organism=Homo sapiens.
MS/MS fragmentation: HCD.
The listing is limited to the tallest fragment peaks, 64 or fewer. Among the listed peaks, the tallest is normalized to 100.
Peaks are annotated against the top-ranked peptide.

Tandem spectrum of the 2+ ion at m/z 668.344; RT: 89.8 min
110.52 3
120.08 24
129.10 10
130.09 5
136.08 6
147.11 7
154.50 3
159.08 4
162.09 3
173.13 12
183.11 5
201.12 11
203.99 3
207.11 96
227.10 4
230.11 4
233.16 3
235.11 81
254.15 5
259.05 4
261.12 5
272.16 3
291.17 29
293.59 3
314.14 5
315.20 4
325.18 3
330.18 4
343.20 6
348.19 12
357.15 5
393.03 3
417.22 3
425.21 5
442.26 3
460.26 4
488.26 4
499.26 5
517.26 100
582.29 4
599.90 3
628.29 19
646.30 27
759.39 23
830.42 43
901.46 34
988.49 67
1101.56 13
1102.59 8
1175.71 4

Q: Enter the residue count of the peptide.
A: Residues: 13.

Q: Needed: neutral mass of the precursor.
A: 1334.673 Da, obtained as 2 × (m/z − 1.00728).

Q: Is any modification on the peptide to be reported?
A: None to report.

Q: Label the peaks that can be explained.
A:
- 147.11: y1
- 291.17: y3
- 517.26: y5
- 646.30: y6
- 759.39: y7
- 830.42: y8
- 901.46: y9
- 988.49: y10
- 235.11: b2
- 348.19: b3
- 129.10: y1-H2O
- 130.09: y1-NH3
- 628.29: y6-H2O
- 330.18: b3-H2O
- 207.11: a2
- 159.08: int SA
- 173.13: int IS-CO
- 183.11: int IS-H2O
- 201.12: int IS
- 227.10: int EP
- 254.15: int ISA-H2O
- 272.16: int ISA
- 314.14: int PES
- 343.20: int ISAA
- 120.08: immonium F

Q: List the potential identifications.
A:
- SFISAAIEPESGK: 0.99

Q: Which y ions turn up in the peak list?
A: y1, y3, y5, y6, y7, y8, y9 and y10.

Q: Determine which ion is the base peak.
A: m/z 517.26 is y5: the last 5 residues (PESGK), charge 1+.

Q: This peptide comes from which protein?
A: Splicing regulatory glutamine/lysine-rich protein 1 (SREK1, Q8WXA9), residues 171 to 183.

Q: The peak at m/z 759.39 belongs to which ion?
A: The peak at m/z 759.39 comes from y7, that is, the last 7 residues (IEPESGK), charge 1+.